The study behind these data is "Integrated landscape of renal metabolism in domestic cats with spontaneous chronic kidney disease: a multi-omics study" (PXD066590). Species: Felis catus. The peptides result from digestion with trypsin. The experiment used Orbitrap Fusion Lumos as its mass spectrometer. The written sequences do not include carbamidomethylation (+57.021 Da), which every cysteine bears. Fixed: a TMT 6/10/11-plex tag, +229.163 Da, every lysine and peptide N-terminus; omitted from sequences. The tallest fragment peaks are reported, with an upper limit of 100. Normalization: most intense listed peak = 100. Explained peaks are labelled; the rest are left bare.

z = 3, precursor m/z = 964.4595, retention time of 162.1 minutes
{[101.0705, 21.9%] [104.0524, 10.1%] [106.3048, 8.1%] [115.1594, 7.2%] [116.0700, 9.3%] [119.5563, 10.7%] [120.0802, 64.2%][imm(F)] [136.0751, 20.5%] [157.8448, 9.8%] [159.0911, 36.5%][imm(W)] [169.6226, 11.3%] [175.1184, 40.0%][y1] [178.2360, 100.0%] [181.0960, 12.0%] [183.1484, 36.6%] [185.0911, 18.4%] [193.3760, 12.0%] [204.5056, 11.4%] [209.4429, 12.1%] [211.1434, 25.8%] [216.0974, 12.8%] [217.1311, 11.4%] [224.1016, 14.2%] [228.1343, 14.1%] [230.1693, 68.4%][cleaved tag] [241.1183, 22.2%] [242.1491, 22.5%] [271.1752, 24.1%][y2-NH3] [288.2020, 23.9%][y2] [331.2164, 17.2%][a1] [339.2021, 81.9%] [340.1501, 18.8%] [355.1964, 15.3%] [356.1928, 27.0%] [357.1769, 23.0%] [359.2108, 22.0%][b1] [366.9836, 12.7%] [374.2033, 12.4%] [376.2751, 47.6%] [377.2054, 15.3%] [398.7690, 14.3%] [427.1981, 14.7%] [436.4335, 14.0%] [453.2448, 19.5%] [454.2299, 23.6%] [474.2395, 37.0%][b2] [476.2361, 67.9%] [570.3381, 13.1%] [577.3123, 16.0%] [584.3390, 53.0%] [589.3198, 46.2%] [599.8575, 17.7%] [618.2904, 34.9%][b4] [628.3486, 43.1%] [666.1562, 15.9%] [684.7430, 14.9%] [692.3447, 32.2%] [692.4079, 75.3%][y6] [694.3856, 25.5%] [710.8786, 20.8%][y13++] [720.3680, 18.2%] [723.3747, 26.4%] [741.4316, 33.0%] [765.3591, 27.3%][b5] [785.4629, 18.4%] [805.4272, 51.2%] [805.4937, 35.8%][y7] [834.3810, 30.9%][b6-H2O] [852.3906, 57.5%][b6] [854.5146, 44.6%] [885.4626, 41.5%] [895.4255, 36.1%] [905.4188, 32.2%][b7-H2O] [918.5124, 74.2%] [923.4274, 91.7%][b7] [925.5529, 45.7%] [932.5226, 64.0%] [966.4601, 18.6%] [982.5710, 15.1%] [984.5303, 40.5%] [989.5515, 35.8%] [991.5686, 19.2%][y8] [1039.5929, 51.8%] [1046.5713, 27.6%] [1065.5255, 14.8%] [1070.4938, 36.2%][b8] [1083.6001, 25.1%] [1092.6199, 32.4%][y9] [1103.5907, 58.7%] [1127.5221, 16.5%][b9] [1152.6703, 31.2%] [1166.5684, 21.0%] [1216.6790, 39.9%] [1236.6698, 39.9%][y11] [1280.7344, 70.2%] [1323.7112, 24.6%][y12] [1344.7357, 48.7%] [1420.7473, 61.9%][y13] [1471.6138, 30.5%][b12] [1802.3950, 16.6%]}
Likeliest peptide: EDGSFSAFGNDDPSGSTWLSAFVLR
P(correct): 0.99
Modifications: only the fixed ones; Calculated mass: 2890.3613 Da; Precursor error: -1.6 ppm; Intensity explained: 32%; Bond coverage: 17 of 24; Measured neutral mass: 2890.357 Da; Order taken from the database: G3-S4, N10-D12, G15-S16, S20-V23